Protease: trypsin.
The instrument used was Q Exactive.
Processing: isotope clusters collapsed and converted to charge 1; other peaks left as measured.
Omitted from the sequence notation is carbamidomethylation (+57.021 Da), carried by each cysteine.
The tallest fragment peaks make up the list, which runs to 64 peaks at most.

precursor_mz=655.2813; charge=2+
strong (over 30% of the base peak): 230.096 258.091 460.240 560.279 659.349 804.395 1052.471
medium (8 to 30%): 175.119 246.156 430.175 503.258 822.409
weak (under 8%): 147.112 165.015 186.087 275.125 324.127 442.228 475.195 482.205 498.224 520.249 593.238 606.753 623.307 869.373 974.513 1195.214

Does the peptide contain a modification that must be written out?
No, there is none to report.

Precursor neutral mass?
By the relation M = (m/z − 1.00728) × 2, M is 1308.548 Da.

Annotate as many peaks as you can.
147.112 is y_1 +K | 460.240 is y_4 +PTD | 623.307 is y_5 +Y | 1052.471 is y_9 | 606.753 is y_10 2+ +C | 258.091 is b_2 +PC | 442.228 is y_4-H2O | 230.096 is a_2 | 430.175 is PSNM internal | 593.238 is PSNMY internal

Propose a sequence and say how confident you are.
1. PCPSNMYPTDK: 99%

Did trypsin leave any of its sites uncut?
None present.

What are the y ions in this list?
y1, y4, y5, y9 and y10.

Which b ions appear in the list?
b2.